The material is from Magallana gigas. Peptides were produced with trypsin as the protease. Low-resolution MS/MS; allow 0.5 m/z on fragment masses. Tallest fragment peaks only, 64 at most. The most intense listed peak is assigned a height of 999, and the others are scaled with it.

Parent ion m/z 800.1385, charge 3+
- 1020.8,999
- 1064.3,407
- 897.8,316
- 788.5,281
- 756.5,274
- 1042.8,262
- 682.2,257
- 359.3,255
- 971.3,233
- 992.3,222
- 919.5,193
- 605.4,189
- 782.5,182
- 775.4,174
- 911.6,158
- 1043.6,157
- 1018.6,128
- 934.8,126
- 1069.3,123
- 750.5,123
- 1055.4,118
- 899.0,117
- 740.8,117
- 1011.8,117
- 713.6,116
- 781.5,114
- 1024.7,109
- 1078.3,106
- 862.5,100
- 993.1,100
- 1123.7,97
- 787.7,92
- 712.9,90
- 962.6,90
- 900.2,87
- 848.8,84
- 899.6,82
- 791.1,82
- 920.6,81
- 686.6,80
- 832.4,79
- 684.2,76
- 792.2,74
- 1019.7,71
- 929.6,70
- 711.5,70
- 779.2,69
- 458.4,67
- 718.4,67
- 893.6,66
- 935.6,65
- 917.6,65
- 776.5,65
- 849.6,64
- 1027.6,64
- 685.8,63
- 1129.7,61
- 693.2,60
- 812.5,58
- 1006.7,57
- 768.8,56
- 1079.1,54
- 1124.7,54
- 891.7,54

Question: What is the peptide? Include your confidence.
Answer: ISLLNGITVIVGSIVGSGIFVSPR (very strong)

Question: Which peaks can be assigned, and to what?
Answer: b21++ at 1020.8 | b22++ at 1064.3 | b19++ at 897.8 | b14-H2O++ at 682.2 | y3 at 359.3 | b20++ at 971.3 | y9 at 919.5 | y5 at 605.4 | y7 at 775.4 | b9 at 911.6 | y10 at 1018.6 | b22-H2O++ at 1055.4 | b15++ at 740.8 | b21-H2O++ at 1011.8 | b10 at 1024.7 | y8 at 862.5 | b11 at 1123.7 | y9 M+1 at 920.6 | y10 M+1 at 1019.7 | y19++ at 929.6 | b7 at 711.5 | y4 at 458.4 | y6 at 718.4 | b9-H2O at 893.6 | y7 M+1 at 776.5 | b8 at 812.5 | b10-H2O at 1006.7 | b11 M+1 at 1124.7

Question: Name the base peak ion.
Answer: You are looking at b21++ at m/z 1020.8, which corresponds to the first 21 residues (ISLLNGITVIVGSIVGSGIFV), charge 2+.